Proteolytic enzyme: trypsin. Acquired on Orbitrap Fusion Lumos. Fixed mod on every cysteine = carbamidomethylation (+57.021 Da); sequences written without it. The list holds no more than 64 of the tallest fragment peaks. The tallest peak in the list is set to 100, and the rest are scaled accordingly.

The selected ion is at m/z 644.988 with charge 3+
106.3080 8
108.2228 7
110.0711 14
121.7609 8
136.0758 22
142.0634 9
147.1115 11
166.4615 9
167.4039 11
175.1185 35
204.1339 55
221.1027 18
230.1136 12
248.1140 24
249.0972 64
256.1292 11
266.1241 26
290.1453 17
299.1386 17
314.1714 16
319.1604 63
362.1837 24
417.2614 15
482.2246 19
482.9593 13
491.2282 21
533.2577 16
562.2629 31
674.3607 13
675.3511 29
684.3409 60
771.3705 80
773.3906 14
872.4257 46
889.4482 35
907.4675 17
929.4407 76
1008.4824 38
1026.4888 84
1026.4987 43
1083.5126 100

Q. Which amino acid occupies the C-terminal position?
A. Arginine, i.e. R.

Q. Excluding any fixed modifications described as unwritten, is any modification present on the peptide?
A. No.

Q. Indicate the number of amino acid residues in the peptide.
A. The peptide has 19 residues.

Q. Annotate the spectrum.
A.
y1 +R: 175.1185
y2 +D: 290.1453
y6: 684.3409
y7 +S: 771.3705
y8 +T: 872.4257
y9 +G: 929.4407
y10 +P: 1026.4987
y11 +G: 1083.5126
b2 +QH: 266.1241
b9: 907.4675
y10-H2O: 1008.4824
y11-H2O^2: 533.2577
b2-H2O: 248.1140
b2-NH3: 249.0972
b3-NH3: 362.1837
b4-NH3: 491.2282
b5-NH3: 562.2629
b6-H2O: 674.3607
b6-NH3: 675.3511
b9-H2O: 889.4482
internal PGT: 256.1292
internal LEA: 314.1714
immonium H: 110.0711

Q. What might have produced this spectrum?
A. QHLEALSAGPGTSGSHLDR (prob. 99%)

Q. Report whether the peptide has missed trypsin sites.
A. None present.

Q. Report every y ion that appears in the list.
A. y1, y2, y6, y7, y8, y9, y10 and y11.

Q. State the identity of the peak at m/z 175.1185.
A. m/z 175.1185 = y1; the last residue (R), charge 1+.

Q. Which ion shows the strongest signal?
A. mz=1083.5126; ion=y11; description=the last 11 residues (GPGTSGSHLDR), charge 1+